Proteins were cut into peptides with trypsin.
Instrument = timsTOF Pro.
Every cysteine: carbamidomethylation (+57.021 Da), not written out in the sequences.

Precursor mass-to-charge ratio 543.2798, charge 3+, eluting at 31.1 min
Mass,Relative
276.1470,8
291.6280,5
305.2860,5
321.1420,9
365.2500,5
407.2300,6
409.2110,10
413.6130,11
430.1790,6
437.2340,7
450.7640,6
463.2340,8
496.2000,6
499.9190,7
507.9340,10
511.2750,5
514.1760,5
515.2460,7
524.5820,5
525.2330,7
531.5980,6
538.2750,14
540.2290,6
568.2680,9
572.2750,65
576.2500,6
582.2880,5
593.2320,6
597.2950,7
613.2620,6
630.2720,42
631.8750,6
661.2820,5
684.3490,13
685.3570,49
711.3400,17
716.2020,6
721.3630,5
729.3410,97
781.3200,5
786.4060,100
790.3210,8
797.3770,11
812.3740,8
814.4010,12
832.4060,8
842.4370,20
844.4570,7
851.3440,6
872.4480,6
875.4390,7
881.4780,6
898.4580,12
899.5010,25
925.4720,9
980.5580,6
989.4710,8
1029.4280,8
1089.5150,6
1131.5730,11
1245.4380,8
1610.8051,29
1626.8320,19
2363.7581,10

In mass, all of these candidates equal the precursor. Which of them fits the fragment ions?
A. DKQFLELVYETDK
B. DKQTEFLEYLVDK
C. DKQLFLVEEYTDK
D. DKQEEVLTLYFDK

Answer: D (DKQEEVLTLYFDK).

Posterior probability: 99%
Labelled peaks:
| m/z | ion |
|---|---|
| 786.4060 | y6 |
| 729.3410 | b6 |
| 572.2750 | y4 |
| 685.3570 | y5 |
| 630.2720 | b5 |
| 899.5010 | y7 |
| 842.4370 | b7 |
| 711.3400 | b6-H2O |
| 684.3490 | y11-NH3++ |
| 409.2110 | y3 |
| 925.4720 | b8-H2O |
| 463.2340 | b8-H2O++ |
| 515.2460 | int KQEE |
| 881.4780 | y7-H2O |
| 980.5580 | y8-H2O |